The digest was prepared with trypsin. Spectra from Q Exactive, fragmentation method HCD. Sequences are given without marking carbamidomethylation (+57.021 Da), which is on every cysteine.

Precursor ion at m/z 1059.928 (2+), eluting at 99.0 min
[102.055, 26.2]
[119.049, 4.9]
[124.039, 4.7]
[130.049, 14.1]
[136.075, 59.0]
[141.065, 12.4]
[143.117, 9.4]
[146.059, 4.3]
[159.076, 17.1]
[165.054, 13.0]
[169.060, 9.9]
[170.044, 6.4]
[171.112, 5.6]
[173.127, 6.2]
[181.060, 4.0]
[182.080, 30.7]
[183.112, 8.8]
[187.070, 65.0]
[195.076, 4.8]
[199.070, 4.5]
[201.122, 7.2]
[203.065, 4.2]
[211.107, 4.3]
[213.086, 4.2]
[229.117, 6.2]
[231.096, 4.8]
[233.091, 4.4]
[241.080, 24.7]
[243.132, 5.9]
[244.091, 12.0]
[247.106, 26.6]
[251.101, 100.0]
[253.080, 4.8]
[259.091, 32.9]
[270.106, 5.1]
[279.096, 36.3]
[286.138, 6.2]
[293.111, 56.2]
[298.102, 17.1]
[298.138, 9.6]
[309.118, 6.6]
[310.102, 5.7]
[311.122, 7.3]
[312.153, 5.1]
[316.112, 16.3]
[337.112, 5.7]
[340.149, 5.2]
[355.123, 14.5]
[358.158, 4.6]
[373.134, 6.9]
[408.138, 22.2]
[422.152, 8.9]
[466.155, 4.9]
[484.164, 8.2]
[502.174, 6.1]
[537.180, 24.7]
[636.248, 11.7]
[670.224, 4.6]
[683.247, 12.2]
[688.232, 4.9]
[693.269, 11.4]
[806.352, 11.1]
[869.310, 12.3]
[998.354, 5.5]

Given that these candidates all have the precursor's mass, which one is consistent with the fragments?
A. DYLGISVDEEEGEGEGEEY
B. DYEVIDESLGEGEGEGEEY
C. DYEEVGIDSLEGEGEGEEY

Result: C, DYEEVGIDSLEGEGEGEEY. Match counts for b and y ions: 6 for A, 7 for B and 11 for C.

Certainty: almost certain, 99%
What each peak is: 251.101 is a2, 187.070 is int EG, 136.075 is imm Y, 293.111 is y2-H2O, 279.096 is b2, 259.091 is int EE, 182.080 is y1, 102.055 is imm E, 241.080 is int EE-H2O, 537.180 is b4, 408.138 is b3, 159.076 is int EG-CO, 298.102 is int EGE-H2O, 316.112 is int EGE, 869.310 is y8, 683.247 is y6, 244.091 is int GEG, 636.248 is b5, 693.269 is b6, 806.352 is b7, 169.060 is int EG-H2O, 143.117 is int GI-CO, 422.152 is y3-H2O, 183.112 is int SL-H2O, 311.122 is y2, 201.122 is int SL, 373.134 is int EGEG, 173.127 is int SL-CO, 229.117 is int EV, 286.138 is int EVG, 243.132 is int LE, 171.112 is int GI, 998.354 is y9, 340.149 is int EEV-H2O, 231.096 is int EE-CO, 358.158 is int EEV, 211.107 is int EV-H2O, 203.065 is int DS